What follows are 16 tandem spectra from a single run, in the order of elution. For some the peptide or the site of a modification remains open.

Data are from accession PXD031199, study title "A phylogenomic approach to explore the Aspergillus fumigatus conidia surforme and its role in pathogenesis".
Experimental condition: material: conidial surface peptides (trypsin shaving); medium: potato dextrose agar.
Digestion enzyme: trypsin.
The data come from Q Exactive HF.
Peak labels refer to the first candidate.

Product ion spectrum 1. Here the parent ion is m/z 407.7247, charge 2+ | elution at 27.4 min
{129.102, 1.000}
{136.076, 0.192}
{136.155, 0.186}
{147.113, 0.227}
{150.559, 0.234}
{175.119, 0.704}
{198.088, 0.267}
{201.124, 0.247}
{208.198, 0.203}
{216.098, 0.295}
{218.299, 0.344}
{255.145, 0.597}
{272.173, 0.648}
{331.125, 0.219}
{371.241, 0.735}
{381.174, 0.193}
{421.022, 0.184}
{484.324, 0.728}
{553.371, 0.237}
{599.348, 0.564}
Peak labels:
| m/z | ion |
|---|---|
| 175.12 | y1 +R |
| 272.17 | y2 +P |
| 371.24 | y3 +V |
| 484.32 | y4 +I |
| 599.35 | y5 +D |
| 216.10 | b2 +TN |
| 331.13 | b3 +D |
| 255.15 | y2-NH3 |
| 198.09 | b2-H2O |
ID: TNDIVPR (almost certain, 99%)

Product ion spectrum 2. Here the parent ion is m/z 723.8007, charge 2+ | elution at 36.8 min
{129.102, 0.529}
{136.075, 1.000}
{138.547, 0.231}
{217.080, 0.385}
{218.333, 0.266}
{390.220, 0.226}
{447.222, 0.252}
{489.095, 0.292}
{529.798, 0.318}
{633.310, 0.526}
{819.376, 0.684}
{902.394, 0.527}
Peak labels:
| m/z | ion |
|---|---|
| 633.31 | y5 |
| 819.38 | y7 +GE |
| 217.08 | b2 +TD |
| 136.08 | immonium Y |
ID: TDYTM(ox)GEWASNR (highly likely, 90%)

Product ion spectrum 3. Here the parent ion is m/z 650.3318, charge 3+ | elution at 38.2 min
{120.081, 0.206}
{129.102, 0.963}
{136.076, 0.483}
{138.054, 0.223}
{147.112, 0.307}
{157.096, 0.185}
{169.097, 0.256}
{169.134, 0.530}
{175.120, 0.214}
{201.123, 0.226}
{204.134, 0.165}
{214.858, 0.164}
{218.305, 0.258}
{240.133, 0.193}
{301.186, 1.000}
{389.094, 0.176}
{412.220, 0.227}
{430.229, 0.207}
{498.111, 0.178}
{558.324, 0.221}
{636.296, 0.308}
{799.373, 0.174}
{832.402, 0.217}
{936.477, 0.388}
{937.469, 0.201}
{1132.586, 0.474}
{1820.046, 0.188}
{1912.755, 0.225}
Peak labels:
| m/z | ion |
|---|---|
| 147.11 | y1 +K |
| 204.13 | y2 +G |
| 301.19 | y3 +P |
| 430.23 | y4 +E |
| 558.32 | y5 +K |
| 936.48 | y9 |
| 1132.59 | y11 +PV |
| 157.10 | b2 +VG |
| 412.22 | y4-H2O |
| 240.13 | b3-H2O |
| 799.37 | b9-H2O |
| 129.10 | a2 |
| 169.10 | int(AP) |
| 136.08 | immonium Y |
ID: VGTNGGLM(ox)APVGGTYKEPGK (highly likely, 90%)

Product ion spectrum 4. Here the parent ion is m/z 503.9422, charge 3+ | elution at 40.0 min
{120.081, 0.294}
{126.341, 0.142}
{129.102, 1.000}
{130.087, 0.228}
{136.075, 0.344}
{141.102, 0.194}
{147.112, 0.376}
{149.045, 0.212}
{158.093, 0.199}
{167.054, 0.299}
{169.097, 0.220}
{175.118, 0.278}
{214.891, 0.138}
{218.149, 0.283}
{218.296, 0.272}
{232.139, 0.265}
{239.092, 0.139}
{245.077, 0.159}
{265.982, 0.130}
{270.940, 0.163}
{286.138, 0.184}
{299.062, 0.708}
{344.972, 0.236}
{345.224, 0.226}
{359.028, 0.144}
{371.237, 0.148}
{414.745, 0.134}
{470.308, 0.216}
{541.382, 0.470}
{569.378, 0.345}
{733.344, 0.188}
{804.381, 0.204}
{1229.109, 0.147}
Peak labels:
| m/z | ion |
|---|---|
| 175.12 | y1 +R |
| 232.14 | y2 +G |
| 345.22 | y3 +L |
| 733.34 | y7 |
| 804.38 | y8 +A |
| 371.24 | b3 +RTL |
| 470.31 | b4 +V |
| 569.38 | b5 +V |
| 158.09 | y1-NH3 |
| 541.38 | a5 |
| 286.14 | int(DLG) |
ID: RTLVVHAGTDDLGR (almost certain, 99%)

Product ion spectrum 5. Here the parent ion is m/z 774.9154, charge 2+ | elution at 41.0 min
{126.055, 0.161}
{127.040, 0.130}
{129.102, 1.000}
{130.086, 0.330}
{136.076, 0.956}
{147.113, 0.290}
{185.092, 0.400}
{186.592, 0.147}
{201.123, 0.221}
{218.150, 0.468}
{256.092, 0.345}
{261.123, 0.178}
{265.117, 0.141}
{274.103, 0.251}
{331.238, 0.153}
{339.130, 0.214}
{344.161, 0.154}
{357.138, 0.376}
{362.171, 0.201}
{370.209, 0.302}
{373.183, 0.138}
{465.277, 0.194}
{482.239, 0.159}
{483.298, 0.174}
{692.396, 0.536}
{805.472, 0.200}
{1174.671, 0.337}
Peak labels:
| m/z | ion |
|---|---|
| 147.11 | y1 +K |
| 218.15 | y2 +A |
| 331.24 | y3 +I |
| 692.40 | y6 +PYT |
| 805.47 | y7 +L |
| 1174.67 | y11 |
| 274.10 | b3 +GDT |
| 129.10 | y1-H2O |
| 130.09 | y1-NH3 |
| 201.12 | y2-NH3 |
| 256.09 | b3-H2O |
| 357.14 | b4-H2O |
| 185.09 | int(PS) |
| 261.12 | int(PY) |
| 265.12 | int(YT) |
| 344.16 | int(PYT-H2O) |
| 362.17 | int(PYT) |
| 370.21 | int(PSGK) |
| 136.08 | immonium Y |
ID: GDTTPSGKLPYTIAK (almost certain, 99%)

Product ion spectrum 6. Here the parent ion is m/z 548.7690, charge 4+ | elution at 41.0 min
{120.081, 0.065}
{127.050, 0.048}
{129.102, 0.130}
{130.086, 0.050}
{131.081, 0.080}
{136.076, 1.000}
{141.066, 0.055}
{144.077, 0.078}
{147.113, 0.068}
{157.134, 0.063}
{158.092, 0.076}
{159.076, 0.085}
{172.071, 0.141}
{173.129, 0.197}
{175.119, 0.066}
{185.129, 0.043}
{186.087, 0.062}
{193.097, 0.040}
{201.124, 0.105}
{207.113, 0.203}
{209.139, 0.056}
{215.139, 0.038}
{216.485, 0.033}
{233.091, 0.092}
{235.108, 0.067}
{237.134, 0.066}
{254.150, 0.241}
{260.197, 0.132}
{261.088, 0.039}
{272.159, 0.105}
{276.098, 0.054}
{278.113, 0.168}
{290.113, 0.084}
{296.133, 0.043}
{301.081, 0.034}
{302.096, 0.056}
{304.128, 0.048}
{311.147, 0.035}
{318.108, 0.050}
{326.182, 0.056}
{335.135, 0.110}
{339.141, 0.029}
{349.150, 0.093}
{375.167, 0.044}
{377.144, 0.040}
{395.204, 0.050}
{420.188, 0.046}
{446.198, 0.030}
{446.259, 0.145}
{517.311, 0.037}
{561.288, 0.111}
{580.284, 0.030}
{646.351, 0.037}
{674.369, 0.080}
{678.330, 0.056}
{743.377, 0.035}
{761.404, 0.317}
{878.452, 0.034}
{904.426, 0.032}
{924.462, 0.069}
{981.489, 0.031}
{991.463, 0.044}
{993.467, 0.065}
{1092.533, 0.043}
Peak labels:
| m/z | ion |
|---|---|
| 326.18 | y3 +HVA |
| 678.33 | y7 |
| 878.45 | y9 +SI |
| 993.47 | y10 +D |
| 1092.53 | y11 +V |
| 159.08 | b2 +AS |
| 272.16 | b3 +L |
| 141.07 | b2-H2O |
| 254.15 | b3-H2O |
| 131.08 | a2 |
| 186.09 | int(AGG) |
| 296.13 | int(HGT) |
| 339.14 | int(GGSH) |
| 349.15 | int(AYN) |
| 395.20 | int(SIGH) |
| 420.19 | int(AYNA) |
| 136.08 | immonium Y |
ID: ASLAYNAAGGSHVDSIGHGTHVA (highly likely, 90%)

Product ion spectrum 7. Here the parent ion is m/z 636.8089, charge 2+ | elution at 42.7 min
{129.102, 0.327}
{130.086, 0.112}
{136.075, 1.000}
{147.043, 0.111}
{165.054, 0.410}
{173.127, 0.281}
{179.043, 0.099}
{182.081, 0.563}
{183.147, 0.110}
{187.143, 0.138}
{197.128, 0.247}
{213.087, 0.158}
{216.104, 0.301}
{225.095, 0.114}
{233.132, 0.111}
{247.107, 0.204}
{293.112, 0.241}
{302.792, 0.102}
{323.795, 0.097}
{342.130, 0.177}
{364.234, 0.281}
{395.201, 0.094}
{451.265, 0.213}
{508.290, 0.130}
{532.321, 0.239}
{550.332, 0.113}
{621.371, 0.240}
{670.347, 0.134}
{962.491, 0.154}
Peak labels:
| m/z | ion |
|---|---|
| 182.08 | y1 +Y |
| 364.23 | b3 +LLH |
| 451.27 | b4 +S |
| 550.33 | b5 +V |
| 621.37 | b6 +A |
| 962.49 | b9 +PDE |
| 293.11 | y2-H2O |
| 532.32 | b5-H2O |
| 213.09 | int(PD) |
| 225.10 | int(HS) |
| 342.13 | int(PDE) |
| 395.20 | int(HSVA) |
| 136.08 | immonium Y |
ID: LLHSVAPDEEY (almost certain, 99%)

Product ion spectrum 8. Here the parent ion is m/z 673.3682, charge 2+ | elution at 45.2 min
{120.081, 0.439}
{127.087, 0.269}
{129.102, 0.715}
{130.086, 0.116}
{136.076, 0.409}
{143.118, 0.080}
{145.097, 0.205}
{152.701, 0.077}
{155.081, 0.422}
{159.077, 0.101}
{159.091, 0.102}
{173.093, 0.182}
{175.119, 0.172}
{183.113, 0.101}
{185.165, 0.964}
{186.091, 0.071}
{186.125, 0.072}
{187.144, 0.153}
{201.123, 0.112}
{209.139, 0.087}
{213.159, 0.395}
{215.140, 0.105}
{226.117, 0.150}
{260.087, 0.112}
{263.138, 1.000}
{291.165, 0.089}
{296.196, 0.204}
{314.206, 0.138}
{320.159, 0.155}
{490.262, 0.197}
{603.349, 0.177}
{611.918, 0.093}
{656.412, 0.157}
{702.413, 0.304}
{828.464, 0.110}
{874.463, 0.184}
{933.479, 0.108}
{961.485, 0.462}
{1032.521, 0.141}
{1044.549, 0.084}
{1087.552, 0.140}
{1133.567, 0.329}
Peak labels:
| m/z | ion |
|---|---|
| 175.12 | y1 +R |
| 490.26 | y4 +TVS(fo) |
| 603.35 | y5 +I |
| 702.41 | y6 +V |
| 874.46 | y8 +GD |
| 961.49 | y9 +S |
| 1032.52 | y10 +A |
| 1133.57 | y11 +T |
| 213.16 | b2 +LV |
| 314.21 | b3 +T |
| 296.20 | b3-H2O |
| 185.17 | a2 |
| 260.09 | int(SGD) |
ID: LVTASGDVITVS(fo)R (about even, 60%); LVTASGDVIT(fo)VSR (less likely, 30%)

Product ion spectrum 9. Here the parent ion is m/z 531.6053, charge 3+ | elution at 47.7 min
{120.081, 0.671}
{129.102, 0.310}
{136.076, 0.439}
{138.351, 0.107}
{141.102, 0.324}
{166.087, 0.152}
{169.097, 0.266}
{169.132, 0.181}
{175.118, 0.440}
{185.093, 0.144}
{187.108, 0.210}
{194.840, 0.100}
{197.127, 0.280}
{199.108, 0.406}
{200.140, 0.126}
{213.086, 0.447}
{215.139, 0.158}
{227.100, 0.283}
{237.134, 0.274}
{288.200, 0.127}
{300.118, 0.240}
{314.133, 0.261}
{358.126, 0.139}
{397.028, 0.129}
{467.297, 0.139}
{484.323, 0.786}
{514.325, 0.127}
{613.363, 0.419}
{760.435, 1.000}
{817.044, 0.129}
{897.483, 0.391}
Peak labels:
| m/z | ion |
|---|---|
| 175.12 | y1 +R |
| 288.20 | y2 +I |
| 484.32 | y4 +PV |
| 613.36 | y5 +E |
| 760.44 | y6 +F |
| 897.48 | y7 +H |
| 169.10 | b2 +AP |
| 467.30 | y4-NH3 |
| 141.10 | a2 |
| 169.13 | int(PV-CO) |
| 185.09 | int(SP) |
| 197.13 | int(PV) |
| 199.11 | int(PE-CO) |
| 213.09 | int(PD) |
| 227.10 | int(PE) |
| 237.13 | int(VH) |
| 300.12 | int(SPD) |
| 314.13 | int(PES) |
| 120.08 | immonium F |
ID: APESPDVHFEPVIR (almost certain, 99%)

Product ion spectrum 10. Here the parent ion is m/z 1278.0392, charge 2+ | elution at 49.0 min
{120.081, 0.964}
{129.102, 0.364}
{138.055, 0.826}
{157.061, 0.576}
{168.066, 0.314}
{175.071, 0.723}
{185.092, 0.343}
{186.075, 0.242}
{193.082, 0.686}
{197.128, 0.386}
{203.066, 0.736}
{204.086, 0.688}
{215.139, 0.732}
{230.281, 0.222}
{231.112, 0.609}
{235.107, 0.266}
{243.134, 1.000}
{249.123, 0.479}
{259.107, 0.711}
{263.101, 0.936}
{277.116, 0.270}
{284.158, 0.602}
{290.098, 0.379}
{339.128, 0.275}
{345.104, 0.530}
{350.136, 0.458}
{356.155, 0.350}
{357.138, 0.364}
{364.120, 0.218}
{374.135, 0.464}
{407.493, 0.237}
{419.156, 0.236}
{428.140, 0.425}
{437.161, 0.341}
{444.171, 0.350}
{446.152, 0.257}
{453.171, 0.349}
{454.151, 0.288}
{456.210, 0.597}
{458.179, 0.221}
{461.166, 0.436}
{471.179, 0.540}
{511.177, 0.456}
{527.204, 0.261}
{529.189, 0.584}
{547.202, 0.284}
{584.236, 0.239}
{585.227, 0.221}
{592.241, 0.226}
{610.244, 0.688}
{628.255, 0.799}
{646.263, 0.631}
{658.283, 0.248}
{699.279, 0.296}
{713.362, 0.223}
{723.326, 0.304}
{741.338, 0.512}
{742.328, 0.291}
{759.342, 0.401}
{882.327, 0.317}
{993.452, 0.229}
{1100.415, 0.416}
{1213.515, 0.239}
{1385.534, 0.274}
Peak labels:
| m/z | ion |
|---|---|
| 193.08 | y2 +SS |
| 345.10 | b4 |
| 446.15 | b5 +T |
| 547.20 | b6 +T |
| 646.26 | b7 +V |
| 759.34 | b8 +I |
| 175.07 | y2-H2O |
| 290.10 | y3-H2O |
| 437.16 | y4-H2O |
| 428.14 | b5-H2O |
| 529.19 | b6-H2O |
| 628.26 | b7-H2O |
| 741.34 | b8-H2O |
| 350.14 | int(FDS) |
| 356.16 | int(PSGN) |
| 471.18 | int(PSGND) |
| 120.08 | immonium F |
ID: GDGDTTVIGGPSGNDGGNSAEIEFDSS (about even, 60%)

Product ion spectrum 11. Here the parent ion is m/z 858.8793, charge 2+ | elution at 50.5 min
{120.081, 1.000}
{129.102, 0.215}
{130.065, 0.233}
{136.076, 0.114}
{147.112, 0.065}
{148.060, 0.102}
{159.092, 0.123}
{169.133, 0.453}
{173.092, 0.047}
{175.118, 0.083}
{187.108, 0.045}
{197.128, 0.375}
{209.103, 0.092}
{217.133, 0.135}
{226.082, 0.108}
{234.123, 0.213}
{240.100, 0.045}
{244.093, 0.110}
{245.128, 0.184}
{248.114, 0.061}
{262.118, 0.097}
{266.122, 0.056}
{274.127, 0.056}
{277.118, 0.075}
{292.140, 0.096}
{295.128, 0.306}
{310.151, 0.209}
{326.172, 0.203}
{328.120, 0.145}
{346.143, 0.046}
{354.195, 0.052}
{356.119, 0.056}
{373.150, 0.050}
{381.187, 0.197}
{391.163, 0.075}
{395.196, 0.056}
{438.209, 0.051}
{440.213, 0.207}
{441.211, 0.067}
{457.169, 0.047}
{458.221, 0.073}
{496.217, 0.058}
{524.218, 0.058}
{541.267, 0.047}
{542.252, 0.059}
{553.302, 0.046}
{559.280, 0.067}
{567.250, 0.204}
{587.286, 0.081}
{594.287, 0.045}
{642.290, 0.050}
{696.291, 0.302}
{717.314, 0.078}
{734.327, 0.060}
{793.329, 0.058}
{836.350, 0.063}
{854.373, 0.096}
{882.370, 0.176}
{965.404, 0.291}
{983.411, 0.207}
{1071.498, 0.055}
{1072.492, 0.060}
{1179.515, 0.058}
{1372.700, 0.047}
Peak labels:
| m/z | ion |
|---|---|
| 148.06 | y1 +E |
| 295.13 | y2 +F |
| 734.33 | y6 |
| 173.09 | b2 +AT |
| 310.15 | b3 +H |
| 381.19 | b4 +A |
| 438.21 | b5 +G |
| 567.25 | b6 +E |
| 696.29 | b7 +E |
| 882.37 | b8 +W |
| 983.41 | b9 +T |
| 277.12 | y2-H2O |
| 391.16 | y3-H2O |
| 717.31 | y6-NH3 |
| 292.14 | b3-H2O |
| 965.40 | b9-H2O |
| 854.37 | a8 |
| 169.13 | int(PV-CO) |
| 197.13 | int(PV) |
| 209.10 | int(HA) |
| 226.08 | int(EN-H2O) |
| 234.12 | int(NF-CO) |
| 244.09 | int(EN) |
| 262.12 | int(NF) |
| 266.12 | int(HAG) |
| 326.17 | int(PVE) |
| 440.21 | int(PVEN) |
| 120.08 | immonium F |
| 159.09 | immonium W |
ID: ATHAGEEWTPVENFE (almost certain, 99%)

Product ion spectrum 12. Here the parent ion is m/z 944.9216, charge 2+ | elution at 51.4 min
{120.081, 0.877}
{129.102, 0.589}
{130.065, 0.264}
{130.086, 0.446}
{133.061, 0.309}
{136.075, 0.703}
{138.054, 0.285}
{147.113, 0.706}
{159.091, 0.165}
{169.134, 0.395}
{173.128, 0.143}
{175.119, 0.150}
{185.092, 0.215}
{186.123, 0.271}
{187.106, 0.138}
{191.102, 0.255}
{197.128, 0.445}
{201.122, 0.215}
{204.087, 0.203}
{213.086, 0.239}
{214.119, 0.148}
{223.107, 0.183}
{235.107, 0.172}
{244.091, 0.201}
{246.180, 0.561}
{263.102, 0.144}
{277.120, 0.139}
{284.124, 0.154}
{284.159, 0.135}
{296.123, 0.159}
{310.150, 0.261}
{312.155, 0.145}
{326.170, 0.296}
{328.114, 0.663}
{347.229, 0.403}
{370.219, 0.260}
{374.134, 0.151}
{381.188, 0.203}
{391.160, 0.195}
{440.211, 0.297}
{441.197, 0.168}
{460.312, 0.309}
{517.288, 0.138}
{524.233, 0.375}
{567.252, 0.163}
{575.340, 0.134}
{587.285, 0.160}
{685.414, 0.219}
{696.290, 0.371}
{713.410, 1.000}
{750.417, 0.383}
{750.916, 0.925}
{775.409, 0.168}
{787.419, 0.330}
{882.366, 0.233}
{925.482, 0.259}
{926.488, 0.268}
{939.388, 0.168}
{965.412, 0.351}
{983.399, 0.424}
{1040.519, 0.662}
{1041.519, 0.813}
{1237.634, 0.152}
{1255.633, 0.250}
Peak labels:
| m/z | ion |
|---|---|
| 191.10 | y2 +TA |
| 310.15 | b3 +ATH |
| 381.19 | b4 +A |
| 567.25 | b6 +GE |
| 696.29 | b7 +E |
| 882.37 | b8 +W |
| 965.41 | b9-H2O |
| 120.08 | immonium F |
| 159.09 | immonium W |
ID: ATHAGEEWTPVENFETA (highly likely, 85%)

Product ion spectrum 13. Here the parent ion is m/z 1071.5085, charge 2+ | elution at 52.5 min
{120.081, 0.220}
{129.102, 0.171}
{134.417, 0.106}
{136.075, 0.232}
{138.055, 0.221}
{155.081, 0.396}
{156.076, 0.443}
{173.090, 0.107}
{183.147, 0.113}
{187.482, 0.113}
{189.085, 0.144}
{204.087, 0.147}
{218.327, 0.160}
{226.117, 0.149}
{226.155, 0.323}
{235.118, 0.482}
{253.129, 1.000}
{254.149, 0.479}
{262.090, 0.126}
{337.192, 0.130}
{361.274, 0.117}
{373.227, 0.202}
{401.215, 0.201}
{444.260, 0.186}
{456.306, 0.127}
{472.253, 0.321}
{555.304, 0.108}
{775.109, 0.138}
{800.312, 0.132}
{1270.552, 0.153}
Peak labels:
| m/z | ion |
|---|---|
| 156.08 | y1 +H |
| 253.13 | y2 +P |
| 1270.55 | y13 |
| 189.09 | b2 +TS |
| 555.30 | b6 |
| 235.12 | y2-H2O |
| 254.15 | int(PGV) |
| 401.22 | int(PGVF) |
| 472.25 | int(PGVFA) |
| 120.08 | immonium F |
ID: TSLPGVFAVGDANSDGSTNVPH (about even, 60%)

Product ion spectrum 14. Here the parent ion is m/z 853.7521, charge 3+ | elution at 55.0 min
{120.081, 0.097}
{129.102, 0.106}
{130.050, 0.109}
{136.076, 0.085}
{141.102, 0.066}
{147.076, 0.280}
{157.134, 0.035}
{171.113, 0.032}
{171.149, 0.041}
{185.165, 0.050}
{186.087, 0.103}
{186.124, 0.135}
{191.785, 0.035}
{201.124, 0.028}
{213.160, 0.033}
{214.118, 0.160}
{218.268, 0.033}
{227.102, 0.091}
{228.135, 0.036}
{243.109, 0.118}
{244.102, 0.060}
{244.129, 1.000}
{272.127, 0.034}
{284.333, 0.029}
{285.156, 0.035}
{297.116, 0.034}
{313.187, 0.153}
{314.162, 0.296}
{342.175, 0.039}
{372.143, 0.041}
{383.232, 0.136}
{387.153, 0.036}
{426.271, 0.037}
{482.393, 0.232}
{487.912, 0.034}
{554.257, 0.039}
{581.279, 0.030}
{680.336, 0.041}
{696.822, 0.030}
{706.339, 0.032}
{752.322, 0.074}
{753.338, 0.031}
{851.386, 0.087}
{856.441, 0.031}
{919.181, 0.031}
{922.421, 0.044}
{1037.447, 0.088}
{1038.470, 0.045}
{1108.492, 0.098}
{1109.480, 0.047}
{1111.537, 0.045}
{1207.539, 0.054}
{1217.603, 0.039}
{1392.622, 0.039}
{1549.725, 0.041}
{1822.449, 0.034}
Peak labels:
| m/z | ion |
|---|---|
| 147.08 | y1 +Q |
| 244.13 | y2 +P |
| 272.13 | b3 +DGV |
| 387.15 | b4 +D |
| 752.32 | b7 +VEH |
| 851.39 | b8 +V |
| 922.42 | b9 +A |
| 1037.45 | b10 +D |
| 1108.49 | b11 +A |
| 1207.54 | b12 +V |
| 1392.62 | b14 +NA |
| 696.82 | b14²⁺ |
| 130.05 | y1-NH3 |
| 227.10 | y2-NH3 |
| 171.11 | int(VA) |
| 185.17 | int(VL-CO) |
| 186.09 | int(NA) |
| 186.12 | int(VN-CO) |
| 213.16 | int(VL) |
| 214.12 | int(VN) |
| 228.14 | int(QV) |
| 243.11 | int(NQ) |
| 285.16 | int(AVN) |
| 342.18 | int(NQV) |
ID: DGVDVEHVADAVNAGVLGNANQVAPQ (highly likely, 90%)

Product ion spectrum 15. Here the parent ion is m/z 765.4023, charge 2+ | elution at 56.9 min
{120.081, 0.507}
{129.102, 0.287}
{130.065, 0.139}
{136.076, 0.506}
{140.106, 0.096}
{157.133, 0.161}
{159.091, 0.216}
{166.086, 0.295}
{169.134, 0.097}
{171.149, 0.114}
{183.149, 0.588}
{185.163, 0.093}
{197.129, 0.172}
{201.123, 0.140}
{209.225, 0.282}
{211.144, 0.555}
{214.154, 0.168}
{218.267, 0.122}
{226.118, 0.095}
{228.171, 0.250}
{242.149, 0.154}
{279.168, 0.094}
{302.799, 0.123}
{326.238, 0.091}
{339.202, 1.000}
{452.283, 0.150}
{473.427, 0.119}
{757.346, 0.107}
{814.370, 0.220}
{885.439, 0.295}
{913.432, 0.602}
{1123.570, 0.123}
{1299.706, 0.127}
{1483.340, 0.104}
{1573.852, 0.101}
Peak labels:
| m/z | ion |
|---|---|
| 166.09 | y1 +F |
| 279.17 | y2 +L |
| 757.35 | b8 |
| 814.37 | b9 +G |
| 913.43 | b10 +V |
| 1123.57 | b12 +PL |
| 885.44 | a10 |
| 339.20 | int(PLQ) |
| 452.28 | int(PLQL) |
| 120.08 | immonium F |
ID: KAAENGGEGVPLQLF (highly likely, 90%)

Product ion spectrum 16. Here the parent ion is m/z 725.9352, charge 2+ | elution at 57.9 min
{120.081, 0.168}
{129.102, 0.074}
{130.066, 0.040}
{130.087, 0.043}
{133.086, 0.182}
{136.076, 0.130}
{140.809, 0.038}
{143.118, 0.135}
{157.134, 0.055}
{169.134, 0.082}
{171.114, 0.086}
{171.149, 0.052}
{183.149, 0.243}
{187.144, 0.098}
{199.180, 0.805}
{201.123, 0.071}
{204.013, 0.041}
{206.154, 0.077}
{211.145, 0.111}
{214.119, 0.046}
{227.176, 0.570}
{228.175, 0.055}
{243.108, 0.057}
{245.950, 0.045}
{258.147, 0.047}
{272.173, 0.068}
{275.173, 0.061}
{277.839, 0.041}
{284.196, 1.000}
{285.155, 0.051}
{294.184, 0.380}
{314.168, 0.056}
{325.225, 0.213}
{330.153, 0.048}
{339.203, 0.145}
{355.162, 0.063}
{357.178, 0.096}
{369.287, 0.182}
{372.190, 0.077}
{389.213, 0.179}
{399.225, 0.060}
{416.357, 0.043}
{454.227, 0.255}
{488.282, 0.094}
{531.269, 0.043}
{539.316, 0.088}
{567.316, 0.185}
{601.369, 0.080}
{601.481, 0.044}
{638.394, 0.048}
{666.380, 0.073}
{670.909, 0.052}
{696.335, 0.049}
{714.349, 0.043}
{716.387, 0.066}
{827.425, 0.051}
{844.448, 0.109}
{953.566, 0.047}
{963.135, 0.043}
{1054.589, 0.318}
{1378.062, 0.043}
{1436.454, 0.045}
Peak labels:
| m/z | ion |
|---|---|
| 275.17 | y2 +QK |
| 389.21 | y3 +N |
| 488.28 | y4 +V |
| 601.37 | y5 +L |
| 716.39 | y6 +D |
| 844.45 | y7 +Q |
| 1054.59 | y9 +PI |
| 227.18 | b2 +II |
| 284.20 | b3 +G |
| 129.10 | y1-H2O |
| 130.09 | y1-NH3 |
| 258.15 | y2-NH3 |
| 372.19 | y3-NH3 |
| 827.43 | y7-NH3 |
| 199.18 | a2 |
| 143.12 | int(IG-CO) |
| 171.11 | int(IG) |
| 183.15 | int(IP-CO) |
| 211.15 | int(IP) |
| 214.12 | int(VN) |
| 243.11 | int(NQ) |
| 339.20 | int(PIQ) |
| 357.18 | int(IQD) |
| 454.23 | int(PIQD) |
| 567.32 | int(PIQDL) |
| 666.38 | int(PIQDLV) |
ID: IIGIPIQDLVNQK (almost certain, 99%)